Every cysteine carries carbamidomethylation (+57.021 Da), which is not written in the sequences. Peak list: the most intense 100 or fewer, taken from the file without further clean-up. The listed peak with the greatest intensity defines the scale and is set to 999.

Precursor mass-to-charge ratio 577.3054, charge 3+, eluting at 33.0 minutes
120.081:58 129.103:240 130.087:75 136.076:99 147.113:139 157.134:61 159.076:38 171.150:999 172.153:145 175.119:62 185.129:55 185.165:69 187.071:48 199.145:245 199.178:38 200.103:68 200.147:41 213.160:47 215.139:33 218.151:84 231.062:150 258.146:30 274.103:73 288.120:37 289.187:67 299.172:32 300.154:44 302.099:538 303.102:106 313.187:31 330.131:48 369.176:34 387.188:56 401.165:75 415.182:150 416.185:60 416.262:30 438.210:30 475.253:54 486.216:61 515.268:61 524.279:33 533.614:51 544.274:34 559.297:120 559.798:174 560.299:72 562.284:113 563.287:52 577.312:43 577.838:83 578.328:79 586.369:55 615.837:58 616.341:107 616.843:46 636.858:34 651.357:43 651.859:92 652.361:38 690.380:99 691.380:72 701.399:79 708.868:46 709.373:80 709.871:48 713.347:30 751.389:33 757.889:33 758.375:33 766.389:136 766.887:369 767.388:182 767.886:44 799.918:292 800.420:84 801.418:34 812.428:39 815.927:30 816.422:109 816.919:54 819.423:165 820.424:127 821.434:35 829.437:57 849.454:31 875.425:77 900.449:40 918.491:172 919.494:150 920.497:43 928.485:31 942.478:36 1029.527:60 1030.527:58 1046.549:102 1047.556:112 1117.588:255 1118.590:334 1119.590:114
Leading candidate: VVDDAIAQVEKSGEAAK - almost certain, 99%
Modified residues: none
Chemical formula: C73H124N20O28
Calculated monoisotopic mass: 1728.8894 Da
Precursor mass error: +2.9 ppm
Cleavages seen: 15 of 16
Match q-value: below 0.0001
Precursor neutral mass: 1728.894 Da
Annotated peaks: 147.113 -> y1 +K | 218.151 -> y2 +A | 289.187 -> y3 +A | 475.253 -> y5 +GE | 562.284 -> y6 +S | 690.380 -> y7 +K | 819.423 -> y8 +E | 918.491 -> y9 +V | 1046.549 -> y10 +Q | 1117.588 -> y11 +A | 559.297 -> y11^2 | 615.837 -> y12^2 +I | 651.357 -> y13^2 +A | 708.868 -> y14^2 +D | 766.389 -> y15^2 +D | 815.927 -> y16^2 +V | 199.145 -> b2 +VV | 129.103 -> y1-H2O | 130.087 -> y1-NH3 | 544.274 -> y6-H2O | 1029.527 -> y10-NH3 | 515.268 -> y10-NH3^2 | 171.150 -> a2 | 274.103 -> internal-SGE | 299.172 -> internal-AQV | 300.154 -> internal-DAI | 302.099 -> internal-DDA | 313.187 -> internal-IAQ | 330.131 -> internal-VDD | 401.165 -> internal-VDDA | 415.182 -> internal-DDAI | 172.153 -> a2 M+1 | 200.147 -> b2 M+1 | 303.102 -> internal-DDA M+1 | 416.185 -> internal-DDAI M+1 | 563.287 -> y6 M+1 | 691.380 -> y7 M+1 | 820.424 -> y8 M+1 | 821.434 -> y8 M+2 | 919.494 -> y9 M+1 | 920.497 -> y9 M+2 | 1030.527 -> y10-NH3 M+1 | 1047.556 -> y10 M+1 | 1118.590 -> y11 M+1 | 1119.590 -> y11 M+2

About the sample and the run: The sample was sourced from Burkholderia sp. H5.7(2011). Sample conditions: strain: SRS-46; genome: SAMN08567954; material: cells; treatment: uranyl nitrate; dose: 1000 µM uranium; time: 1 day; medium: 4 M medium with 0.04% yeast extract. Peptides were generated by digestion with trypsin. Spectra from Q Exactive.